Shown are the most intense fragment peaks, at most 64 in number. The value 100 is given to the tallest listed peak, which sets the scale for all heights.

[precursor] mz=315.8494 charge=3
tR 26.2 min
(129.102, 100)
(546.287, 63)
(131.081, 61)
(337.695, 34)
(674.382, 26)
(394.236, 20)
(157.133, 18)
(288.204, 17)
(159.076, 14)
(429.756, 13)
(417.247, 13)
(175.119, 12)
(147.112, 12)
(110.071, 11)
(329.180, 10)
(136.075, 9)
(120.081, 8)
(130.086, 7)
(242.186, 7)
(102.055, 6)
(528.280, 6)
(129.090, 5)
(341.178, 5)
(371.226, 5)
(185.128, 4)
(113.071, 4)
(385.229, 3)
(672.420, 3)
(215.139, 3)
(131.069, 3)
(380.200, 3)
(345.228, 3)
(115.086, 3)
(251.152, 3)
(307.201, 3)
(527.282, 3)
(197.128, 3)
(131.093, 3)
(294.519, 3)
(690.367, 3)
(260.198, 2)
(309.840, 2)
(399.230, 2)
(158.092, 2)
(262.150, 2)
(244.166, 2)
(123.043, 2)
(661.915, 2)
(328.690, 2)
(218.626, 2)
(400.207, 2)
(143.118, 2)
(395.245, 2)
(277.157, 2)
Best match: SALKEELR 99%
Mods: none | Formula: C40H72N12O14 | Calculated monoisotopic mass: 944.5291 Da | Mass error: -2.9 ppm | Explained intensity: 61% | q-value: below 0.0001 | Protein: Glutathione S-transferase omega (Gsto1, A0A9J7FQF3) | Measured neutral mass: 944.526 Da
Fragment assignments:
102.055,immonium E
131.081,a2
157.133,int. AL-CO
158.092,y1-NH3
159.076,b2
175.119,y1
185.128,int. AL
242.186,int. LK
244.166,a3
288.204,y2
328.690,y5-H2O++
329.180,y5-NH3++
337.695,y5++
371.226,int. LKE
385.229,y6-H2O++
394.236,y6++
399.230,y3-H2O
417.247,y3
429.756,y7++
528.280,y4-H2O
546.287,y4
674.382,y5

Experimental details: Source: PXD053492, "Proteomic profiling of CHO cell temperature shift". The analysed material came from Cricetulus griseus. The sample: strain: CHO-K1 (monoclonal antibody producing); material: cells; medium: SFM-II; treatment: 37 °C (no shift). Protease for the digest: trypsin. The instrument in this experiment was Orbitrap Eclipse; ions were fragmented by HCD.